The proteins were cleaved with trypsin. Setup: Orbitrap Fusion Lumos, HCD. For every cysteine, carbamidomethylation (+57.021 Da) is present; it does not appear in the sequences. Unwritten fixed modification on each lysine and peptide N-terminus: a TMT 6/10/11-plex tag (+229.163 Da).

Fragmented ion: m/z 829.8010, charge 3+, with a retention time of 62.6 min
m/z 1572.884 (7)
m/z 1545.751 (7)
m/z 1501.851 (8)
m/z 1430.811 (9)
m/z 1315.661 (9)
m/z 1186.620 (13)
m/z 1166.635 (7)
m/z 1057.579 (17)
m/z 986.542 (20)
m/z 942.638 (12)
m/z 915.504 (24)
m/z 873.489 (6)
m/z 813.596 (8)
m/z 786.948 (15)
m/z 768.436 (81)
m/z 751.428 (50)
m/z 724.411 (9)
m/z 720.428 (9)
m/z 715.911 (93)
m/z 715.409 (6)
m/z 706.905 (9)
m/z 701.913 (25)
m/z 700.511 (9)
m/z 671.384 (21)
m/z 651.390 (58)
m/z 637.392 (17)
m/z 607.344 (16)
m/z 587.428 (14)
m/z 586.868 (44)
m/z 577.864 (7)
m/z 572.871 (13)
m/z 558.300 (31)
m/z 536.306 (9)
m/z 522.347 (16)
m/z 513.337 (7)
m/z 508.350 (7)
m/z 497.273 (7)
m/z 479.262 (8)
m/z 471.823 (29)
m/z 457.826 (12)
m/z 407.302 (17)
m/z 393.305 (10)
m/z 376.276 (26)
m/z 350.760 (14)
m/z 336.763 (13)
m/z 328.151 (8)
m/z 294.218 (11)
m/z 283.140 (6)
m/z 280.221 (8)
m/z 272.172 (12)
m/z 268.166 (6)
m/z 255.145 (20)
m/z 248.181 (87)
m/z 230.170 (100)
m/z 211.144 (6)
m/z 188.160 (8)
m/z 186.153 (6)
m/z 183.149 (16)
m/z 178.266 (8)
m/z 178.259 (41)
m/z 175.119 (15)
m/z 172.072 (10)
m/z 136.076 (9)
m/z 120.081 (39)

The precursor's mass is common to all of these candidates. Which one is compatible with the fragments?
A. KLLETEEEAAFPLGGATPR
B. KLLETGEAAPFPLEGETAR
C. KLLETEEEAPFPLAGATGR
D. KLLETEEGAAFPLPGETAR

KLLETEEEAAFPLGGATPR, option A.

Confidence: 0.99
Peaks accounted for: immonium F (120.081), y1+ (175.119), int PL-CO (183.149), int PL (211.144), tag ion (230.170), y2-NH3+ (255.145), int PLG (268.166), y2+ (272.172), b1++ (294.218), b2++ (350.760), b3++ (407.302), b4++ (471.823), int PLGGAT (497.273), b5-H2O++ (513.337), b5++ (522.347), y6+ (558.300), b6-H2O++ (577.864), b6++ (586.868), b1+ (587.428), b7++ (651.390), y7+ (671.384), b2+ (700.511), b8-H2O++ (706.905), b8++ (715.911), b9++ (751.428), y8+ (768.436), b10++ (786.948), b3+ (813.596), y9+ (915.504), b4+ (942.638), y10+ (986.542), y11+ (1057.579), y12+ (1186.620), y13+ (1315.661), b8+ (1430.811), b9+ (1501.851), y15+ (1545.751), b10+ (1572.884)